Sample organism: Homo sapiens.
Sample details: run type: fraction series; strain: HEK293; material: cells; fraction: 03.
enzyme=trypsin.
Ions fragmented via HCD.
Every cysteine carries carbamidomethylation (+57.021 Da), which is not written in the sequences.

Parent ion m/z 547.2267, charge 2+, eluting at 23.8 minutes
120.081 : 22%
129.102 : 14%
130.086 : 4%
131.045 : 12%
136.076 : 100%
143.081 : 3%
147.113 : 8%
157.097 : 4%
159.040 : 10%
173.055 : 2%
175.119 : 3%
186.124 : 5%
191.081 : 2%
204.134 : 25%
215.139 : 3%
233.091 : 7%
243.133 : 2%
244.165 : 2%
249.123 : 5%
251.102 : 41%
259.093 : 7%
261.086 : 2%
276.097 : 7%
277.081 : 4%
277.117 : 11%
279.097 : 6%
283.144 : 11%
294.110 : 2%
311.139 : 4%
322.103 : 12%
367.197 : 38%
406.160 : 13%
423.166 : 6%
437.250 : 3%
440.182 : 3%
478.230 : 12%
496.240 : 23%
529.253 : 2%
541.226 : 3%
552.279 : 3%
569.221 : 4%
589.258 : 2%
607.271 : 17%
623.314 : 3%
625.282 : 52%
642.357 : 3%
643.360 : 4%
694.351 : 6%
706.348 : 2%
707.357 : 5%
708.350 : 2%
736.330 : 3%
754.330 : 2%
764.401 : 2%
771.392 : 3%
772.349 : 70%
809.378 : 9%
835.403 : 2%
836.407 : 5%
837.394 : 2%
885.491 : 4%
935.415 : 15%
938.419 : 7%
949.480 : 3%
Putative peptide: (carb)-DYFEEYGK - almost certain
Modified residues: carbamylation on the N-terminus | Chemical formula: C50H64N10O18 | Error: -1.1 ppm | Intensity explained: 74% | Bond coverage: 7 of 7 | Taxon: Homo sapiens
Annotated peaks: 120.081 Imm-F | 129.102 y1-H2O | 130.086 y1-NH3 | 131.045 a1 | 136.076 Imm-Y | 147.113 y1 | 159.040 b1 | 186.124 y2-H2O | 204.134 y2 | 249.123 int FE-CO | 259.093 int EE | 277.117 int FE | 283.144 int YF-CO | 294.110 a2 | 311.139 int YF | 322.103 b2 | 367.197 y3 | 406.160 int FEE | 440.182 int YFE | 478.230 y4-H2O | 496.240 y4 | 569.221 int YFEE | 607.271 y5-H2O | 625.282 y5 | 772.349 y6 | 935.415 y7